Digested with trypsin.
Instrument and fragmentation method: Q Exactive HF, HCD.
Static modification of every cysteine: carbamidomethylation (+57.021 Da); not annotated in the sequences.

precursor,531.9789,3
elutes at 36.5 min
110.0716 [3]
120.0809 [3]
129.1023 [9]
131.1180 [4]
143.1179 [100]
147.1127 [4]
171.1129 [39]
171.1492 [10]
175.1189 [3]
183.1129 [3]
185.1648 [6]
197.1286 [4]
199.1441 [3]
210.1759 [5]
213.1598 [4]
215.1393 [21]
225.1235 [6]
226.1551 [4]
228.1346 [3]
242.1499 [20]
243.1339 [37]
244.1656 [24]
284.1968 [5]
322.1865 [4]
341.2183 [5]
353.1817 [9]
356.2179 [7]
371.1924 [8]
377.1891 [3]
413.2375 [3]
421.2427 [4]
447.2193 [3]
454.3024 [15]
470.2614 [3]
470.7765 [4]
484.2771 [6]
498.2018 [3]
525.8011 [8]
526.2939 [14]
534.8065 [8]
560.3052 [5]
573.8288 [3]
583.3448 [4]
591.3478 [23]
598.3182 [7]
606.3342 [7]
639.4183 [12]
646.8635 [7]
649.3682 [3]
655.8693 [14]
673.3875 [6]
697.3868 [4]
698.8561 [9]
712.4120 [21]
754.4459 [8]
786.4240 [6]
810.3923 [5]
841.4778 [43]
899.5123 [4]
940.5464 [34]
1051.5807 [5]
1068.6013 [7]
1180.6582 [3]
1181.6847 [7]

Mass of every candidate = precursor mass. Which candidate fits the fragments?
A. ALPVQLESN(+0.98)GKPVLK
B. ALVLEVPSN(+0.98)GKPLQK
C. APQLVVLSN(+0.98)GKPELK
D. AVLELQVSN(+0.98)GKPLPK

AVLELQVSN(+0.98)GKPLPK, choice D. b and y ion matches: 1 for A, 5 for B, 2 for C and 18 for D.

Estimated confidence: 99%
Ion assignments: [(143.1179, "a2"), (841.4778, "y8"), (171.1129, "b2"), (243.1339, "int LE"), (940.5464, "y9"), (244.1656, "y2"), (591.3478, "y11²⁺"), (215.1393, "int LE-CO"), (712.4120, "y13²⁺"), (242.1499, "int LQ"), (454.3024, "y4"), (655.8693, "y12²⁺"), (639.4183, "y6"), (353.1817, "int ELQ-H2O"), (129.1023, "y1-H2O"), (754.4459, "y7"), (525.8011, "y10-H2O²⁺"), (371.1924, "int ELQ"), (534.8065, "y10²⁺"), (1068.6013, "y10"), (1181.6847, "y11"), (356.2179, "int LEL"), (646.8635, "y12-H2O²⁺"), (484.2771, "int LELQ"), (225.1235, "int LE-H2O"), (185.1648, "int VL-CO"), (284.1968, "b3"), (1051.5807, "y10-NH3"), (341.2183, "int LQV"), (226.1551, "y2-H2O"), (213.1598, "int VL"), (147.1127, "y1"), (470.7765, "y9²⁺"), (421.2427, "y8²⁺"), (228.1346, "int QV"), (470.2614, "int ELQV"), (413.2375, "b4")]